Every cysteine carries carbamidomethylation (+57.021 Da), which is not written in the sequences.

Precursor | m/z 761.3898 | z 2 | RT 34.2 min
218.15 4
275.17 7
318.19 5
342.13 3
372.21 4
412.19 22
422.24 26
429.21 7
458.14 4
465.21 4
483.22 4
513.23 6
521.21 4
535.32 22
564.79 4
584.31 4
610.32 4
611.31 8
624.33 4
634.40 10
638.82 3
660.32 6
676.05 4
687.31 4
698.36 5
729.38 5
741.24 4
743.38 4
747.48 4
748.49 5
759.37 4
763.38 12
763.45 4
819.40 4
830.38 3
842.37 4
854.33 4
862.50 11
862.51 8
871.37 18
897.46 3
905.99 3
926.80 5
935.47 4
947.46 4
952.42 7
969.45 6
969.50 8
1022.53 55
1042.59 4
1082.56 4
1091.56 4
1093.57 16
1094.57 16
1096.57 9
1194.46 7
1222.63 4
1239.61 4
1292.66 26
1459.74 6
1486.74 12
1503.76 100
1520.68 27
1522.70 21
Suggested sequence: QTAQACDLVIFGAK
Estimated confidence: 0.99
Modifications: only the fixed ones
Molecular formula: C66H108N18O21S
Mass error: -0.4 ppm
Intensity explained: 41%
Bond coverage: 11 of 13
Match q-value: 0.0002
Source protein: Glucose-6-phosphate 1-dehydrogenase (zwf, P0AC53)
Residues whose order the peaks leave open: Q1-T2, A13-K14
Fragment matches: y9 at 1022.53, y12 at 1292.66, y4 at 422.24, y5 at 535.32, b4-NH3 at 412.19, b8-NH3 at 871.37, y10 iso1 at 1094.57, y10 at 1093.57, y6 at 634.40, y8 at 862.51, y11²⁺ at 611.31, b4 at 429.21, y3 at 275.17, b9-H2O at 969.45, b5-NH3 at 483.22, y7 at 747.48, y2 at 218.15

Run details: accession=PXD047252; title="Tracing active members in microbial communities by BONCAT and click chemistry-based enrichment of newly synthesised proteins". The study covers Saccharomyces cerevisiae and Escherichia coli str. K-12 substr. W3110. Conditions of this sample: extract: newly synthesised protein eluate (amino acid-blocked streptavidin beads). Proteins were subjected to digestion with trypsin. The data come from Bruker Daltonics timsTOF series.